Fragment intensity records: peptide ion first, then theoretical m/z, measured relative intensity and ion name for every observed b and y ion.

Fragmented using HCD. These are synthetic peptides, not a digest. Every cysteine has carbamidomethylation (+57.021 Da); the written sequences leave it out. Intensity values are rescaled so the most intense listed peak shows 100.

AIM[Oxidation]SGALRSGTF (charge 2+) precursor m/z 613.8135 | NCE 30
166.086;15 (y1)
185.128;35 (b2)
267.134;8 (y2)
332.164;34 (b3)
411.187;3 (y4)
419.196;2 (b4)
476.217;4 (b5)
480.750;5 (b10++)
521.753;33 (y10++)
531.274;3 (b11++)
547.254;6 (b6)
567.289;18 (y5)
578.295;6 (y11++)
680.373;23 (y6)
751.410;18 (y7)
808.431;48 (y8)
816.440;8 (b8)
895.463;100 (y9)
903.472;2 (b9)
960.493;6 (b10)
1042.499;50 (y10)
1061.541;4 (b11)

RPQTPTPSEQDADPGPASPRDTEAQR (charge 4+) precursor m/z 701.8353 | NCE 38
175.119;8 (y1)
254.161;3 (b2)
374.215;5 (y3)
382.220;2 (b3)
409.874;1 (y11+++)
461.232;1 (y13+++)
483.267;7 (b4)
486.746;2 (y8++)
530.263;2 (y9++)
565.781;2 (y10++)
604.305;6 (y5)
614.307;7 (y11++)
619.294;1 (b11++)
642.818;9 (y12++)
681.368;28 (b6)
691.345;100 (y13++)
748.858;1 (y14++)
784.377;3 (y15++)
841.890;3 (y16++)
865.453;4 (b8)
994.495;6 (b9)
1043.501;1 (b20++)

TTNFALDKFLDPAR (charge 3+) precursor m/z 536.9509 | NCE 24
203.103;24 (b2)
317.146;4 (b3)
343.209;32 (y3)
359.698;1 (y6++)
423.745;3 (y7++)
458.236;14 (y4)
464.214;4 (b4)
481.259;4 (y8++)
535.251;2 (b5)
537.801;13 (y9++)
571.320;9 (y5)
573.319;33 (y10++)
576.308;1 (b10++)
633.822;2 (b11++)
646.854;29 (y11++)
648.335;2 (b6)
703.875;100 (y12++)
718.388;7 (y6)
754.399;14 (y13++)
846.483;1 (y7)
891.457;1 (b8)
961.510;2 (y8)
1038.526;3 (b9)
1074.594;1 (y9)

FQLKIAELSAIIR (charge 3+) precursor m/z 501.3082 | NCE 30
175.119;11 (y1)
201.147;1 (y3++)
276.134;24 (b2)
280.182;3 (y5++)
288.203;15 (y2)
389.218;7 (b3)
401.287;33 (y3)
415.742;5 (b7++)
472.324;43 (y4)
517.313;2 (b4)
557.353;7 (y10++)
559.356;100 (y5)
613.895;12 (y11++)
630.397;6 (b5)
672.440;24 (y6)
677.924;3 (y12++)
701.434;7 (b6)
801.483;12 (y7)
830.477;29 (b7)
872.520;19 (y8)
943.561;4 (b8)
985.604;16 (y9)
1113.699;1 (y10)

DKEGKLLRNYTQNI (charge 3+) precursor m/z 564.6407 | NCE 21
132.102;18 (y1)
244.129;4 (b2)
246.145;26 (y2)
373.172;2 (b3)
374.203;3 (y3)
470.782;2 (b8++)
475.251;1 (y4)
558.288;3 (b5)
609.336;7 (b10++)
659.859;16 (b11++)
660.375;10 (y11++)
723.889;84 (b12++)
724.896;21 (y12++)
780.910;100 (b13++)

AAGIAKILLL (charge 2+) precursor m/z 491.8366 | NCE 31
132.102;73 (y1)
143.081;67 (b2)
200.103;50 (b3)
245.186;48 (y2)
313.187;18 (b4)
384.224;19 (b5)
512.319;11 (b6)
599.449;15 (y5)
625.403;72 (b7)
670.486;60 (y6)
738.487;100 (b8)
840.592;22 (y8)
851.571;28 (b9)

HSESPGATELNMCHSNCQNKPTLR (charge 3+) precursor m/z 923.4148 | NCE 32
175.119;25 (y1)
225.098;100 (b2)
288.203;7 (y2)
354.141;26 (b3)
441.173;44 (b4)
486.303;79 (y4)
609.306;10 (y10++)
614.398;11 (y5)
627.775;4 (b12++)
666.284;8 (b7)
677.836;18 (y11++)
728.441;12 (y6)
757.851;12 (y12++)
767.332;8 (b8)
776.319;4 (b14++)
823.371;15 (y13++)
856.500;14 (y7)
880.393;12 (y14++)
896.374;8 (b9)
936.935;18 (y15++)
1001.456;7 (y16++)
1009.458;10 (b10)
1016.531;15 (y8)
1051.980;14 (y17++)
1087.499;14 (y18++)
1116.009;12 (y19++)
1123.501;24 (b11)
1130.573;21 (y9)
1141.970;8 (b20++)
1164.536;96 (y20++)
1208.052;49 (y21++)
1217.606;44 (y10)
1254.542;7 (b12)
1272.573;38 (y22++)
1316.089;47 (y23++)
1354.664;21 (y11)
1414.573;6 (b13)
1514.695;17 (y12)
1645.736;8 (y13)
1759.779;11 (y14)

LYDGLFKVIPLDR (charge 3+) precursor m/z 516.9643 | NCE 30
175.119;17 (y1)
250.645;15 (y4++)
277.155;9 (b2)
290.146;2 (y2)
392.182;2 (b3)
403.230;4 (y3)
419.229;2 (b7++)
420.769;5 (y7++)
449.203;3 (b4)
494.303;7 (y8++)
500.283;100 (y4)
550.845;2 (y9++)
562.287;3 (b5)
579.356;19 (y10++)
613.367;26 (y5)
636.869;69 (y11++)
709.356;5 (b6)
712.435;29 (y6)
718.401;53 (y12++)
837.451;5 (b7)
840.530;14 (y7)
936.519;25 (b8)
987.599;9 (y8)
1049.603;1 (b9)

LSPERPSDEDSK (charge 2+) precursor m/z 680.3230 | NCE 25
234.145;100 (y2)
478.214;25 (y4)
580.265;100 (y10++)
882.432;25 (b8)
1126.501;75 (b10)

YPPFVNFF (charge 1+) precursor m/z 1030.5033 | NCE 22
261.123;12 (b2)
505.245;27 (b4)
604.313;79 (b5)
718.356;50 (b6)
770.387;46 (y6)
865.424;100 (b7)
867.440;47 (y7)

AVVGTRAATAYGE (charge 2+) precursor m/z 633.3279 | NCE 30
148.060;48 (y1)
171.113;42 (b2)
205.082;99 (y2)
270.181;7 (b3)
327.203;2 (b4)
368.145;38 (y3)
414.240;5 (b9++)
439.182;5 (y4)
449.759;3 (b10++)
540.230;3 (y5)
548.275;2 (y11++)
559.801;3 (b12++)
584.352;6 (b6)
655.389;4 (b7)
726.426;19 (b8)
827.473;22 (b9)
838.405;3 (y8)
898.510;100 (b10)
939.453;4 (y9)
996.474;37 (y10)
1061.574;59 (b11)
1095.543;37 (y11)
1118.595;17 (b12)

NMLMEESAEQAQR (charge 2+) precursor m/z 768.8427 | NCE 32
175.119;15 (y1)
246.091;68 (b2)
303.178;7 (y2)
359.175;82 (b3)
374.215;11 (y3)
490.215;4 (b4)
502.273;19 (y4)
619.258;2 (b5)
631.316;17 (y5)
702.353;21 (y6)
789.385;50 (y7)
918.428;50 (y8)
1047.470;74 (y9)
1178.511;100 (y10)
1291.595;42 (y11)

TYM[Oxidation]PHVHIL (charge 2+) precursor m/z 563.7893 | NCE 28
132.102;2 (y1)
245.186;12 (y2)
265.118;33 (b2)
309.690;5 (y5++)
358.216;3 (y6++)
382.245;20 (y3)
412.154;18 (b3)
431.734;33 (y7++)
441.700;28 (b7++)
481.313;8 (y4)
498.242;15 (b8++)
513.266;12 (y8++)
618.372;15 (y5)
646.265;4 (b5)
715.425;100 (y6)
745.334;8 (b6)
862.460;37 (y7)
882.393;33 (b7)
995.477;2 (b8)
1025.524;2 (y8)